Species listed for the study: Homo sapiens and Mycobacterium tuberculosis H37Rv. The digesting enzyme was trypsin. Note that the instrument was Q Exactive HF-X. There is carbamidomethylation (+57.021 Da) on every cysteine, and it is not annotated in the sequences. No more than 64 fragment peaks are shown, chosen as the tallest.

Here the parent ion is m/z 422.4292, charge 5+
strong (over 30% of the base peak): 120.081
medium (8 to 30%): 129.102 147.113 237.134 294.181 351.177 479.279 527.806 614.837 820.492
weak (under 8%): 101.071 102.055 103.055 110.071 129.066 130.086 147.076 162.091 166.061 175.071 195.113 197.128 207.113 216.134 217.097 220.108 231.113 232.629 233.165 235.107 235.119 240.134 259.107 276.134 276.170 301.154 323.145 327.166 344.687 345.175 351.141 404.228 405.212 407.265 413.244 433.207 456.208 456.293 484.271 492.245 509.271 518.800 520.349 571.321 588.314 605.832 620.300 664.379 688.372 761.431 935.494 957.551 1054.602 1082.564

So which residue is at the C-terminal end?
Lysine, K.

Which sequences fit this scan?
SKEFQLFSSPHGKDLLFK
Confidence: confident

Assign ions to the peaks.
m/z 147.113: y1
m/z 294.181: y2
m/z 407.265: y3
m/z 520.349: y4
m/z 820.492: y7
m/z 957.551: y8
m/z 479.279: y8^2
m/z 1054.602: y9
m/z 527.806: y9^2
m/z 571.321: y10^2
m/z 614.837: y11^2
m/z 688.372: y12^2
m/z 216.134: b2
m/z 345.175: b3
m/z 492.245: b4
m/z 620.300: b5
m/z 129.102: y1-H2O
m/z 130.086: y1-NH3
m/z 276.170: y2-H2O
m/z 518.800: y9-H2O^2
m/z 605.832: y11-H2O^2
m/z 327.166: b3-H2O
m/z 147.076: internal-SS-CO
m/z 175.071: internal-SS
m/z 207.113: internal-FS-CO
m/z 217.097: internal-FS-H2O
m/z 235.107: internal-FS
m/z 235.119: internal-PH
m/z 276.134: internal-FQ
m/z 405.212: internal-KEF
m/z 101.071: Q immonium
m/z 102.055: E immonium
m/z 110.071: H immonium
m/z 120.081: F immonium

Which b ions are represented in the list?
b2, b3, b4 and b5.

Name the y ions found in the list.
y1, y2, y3, y4, y7, y8, y9, y10, y11 and y12.

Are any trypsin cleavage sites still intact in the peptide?
No cut occurred after K2 and K13, so the count is 2.

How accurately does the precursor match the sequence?
Theory gives m/z 422.4293; the error is then -0.3 ppm.